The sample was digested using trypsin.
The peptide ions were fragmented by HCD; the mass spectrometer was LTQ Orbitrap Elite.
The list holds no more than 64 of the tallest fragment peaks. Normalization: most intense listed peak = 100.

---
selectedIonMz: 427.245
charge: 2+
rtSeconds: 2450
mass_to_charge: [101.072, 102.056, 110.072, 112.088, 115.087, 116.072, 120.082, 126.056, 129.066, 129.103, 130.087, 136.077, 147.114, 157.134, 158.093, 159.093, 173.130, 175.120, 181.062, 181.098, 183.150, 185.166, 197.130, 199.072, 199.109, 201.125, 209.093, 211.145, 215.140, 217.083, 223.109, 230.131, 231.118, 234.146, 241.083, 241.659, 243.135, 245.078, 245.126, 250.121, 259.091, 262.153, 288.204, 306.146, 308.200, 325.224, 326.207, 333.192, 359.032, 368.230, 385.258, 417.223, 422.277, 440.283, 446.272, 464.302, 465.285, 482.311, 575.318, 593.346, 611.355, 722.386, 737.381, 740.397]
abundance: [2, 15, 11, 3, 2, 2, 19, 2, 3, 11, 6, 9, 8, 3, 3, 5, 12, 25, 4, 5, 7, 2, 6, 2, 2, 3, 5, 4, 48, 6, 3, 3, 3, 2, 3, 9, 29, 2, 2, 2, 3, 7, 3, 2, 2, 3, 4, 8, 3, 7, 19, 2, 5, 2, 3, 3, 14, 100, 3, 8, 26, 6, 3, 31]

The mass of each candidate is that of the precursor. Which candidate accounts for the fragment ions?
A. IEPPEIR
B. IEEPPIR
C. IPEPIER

B (IEEPPIR). b and y ions matched: 5 for A, 8 for B and 3 for C.

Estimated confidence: secure
Explained peaks: 102.056: E immonium; 112.088: R-NH3 immonium; 158.093: y1-NH3; 175.120: y1; 183.150: int(PI-CO); 211.145: int(PI); 215.140: a2; 241.083: int(EE-H2O); 241.659: y4++; 243.135: b2; 259.091: int(EE); 288.204: y2; 308.200: int(PPI); 368.230: y3-NH3; 385.258: y3; 464.302: y4-H2O; 465.285: y4-NH3; 482.311: y4; 593.346: y5-H2O; 611.355: y5; 722.386: y6-H2O; 740.397: y6